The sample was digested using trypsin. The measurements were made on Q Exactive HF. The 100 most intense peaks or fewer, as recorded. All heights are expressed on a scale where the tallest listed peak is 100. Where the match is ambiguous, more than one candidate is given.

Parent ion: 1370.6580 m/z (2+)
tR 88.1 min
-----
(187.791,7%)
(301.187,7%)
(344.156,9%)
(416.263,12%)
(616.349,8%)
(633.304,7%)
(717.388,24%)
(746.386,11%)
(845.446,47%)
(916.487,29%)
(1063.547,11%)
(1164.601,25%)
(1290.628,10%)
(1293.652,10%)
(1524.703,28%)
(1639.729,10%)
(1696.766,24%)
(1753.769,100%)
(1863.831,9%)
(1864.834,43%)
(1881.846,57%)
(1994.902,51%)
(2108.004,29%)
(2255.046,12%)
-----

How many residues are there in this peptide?
Residue count: 27.

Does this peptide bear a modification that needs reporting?
Yes, it bears carbamidomethylation on C14.

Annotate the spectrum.
y3 at 416.26 | y5 at 616.35 | y6 at 717.39 | y8 at 845.45 | y9 at 916.49 | y10 at 1063.55 | y11 at 1164.60 | y12 at 1293.65 | y14 at 1524.70 | y15 at 1639.73 | y16 at 1696.77 | y17 at 1753.77 | y18 at 1881.85 | y19 at 1994.90 | y20 at 2108.00 | y21 at 2255.05 | b7 at 633.30 | b8 at 746.39 | y18-18 at 1863.83 | y18-17 at 1864.83 | y25-18^2 at 1290.63 | int. ASGQ at 344.16

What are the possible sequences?
AASGQAFLLQGGDC[Carbamidomethyl]AETFAGATAEQIR [firm]

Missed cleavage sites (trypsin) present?
It has none.

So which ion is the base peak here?
m/z 1753.769 corresponds to y17, i.e. the last 17 residues (GGDCAETFAGATAEQIR), charge 1+.

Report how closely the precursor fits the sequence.
Computed m/z 1370.6534, giving +3.4 ppm error.

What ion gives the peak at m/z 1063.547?
mz=1063.547; ion=y10; description=the last 10 residues (FAGATAEQIR), charge 1+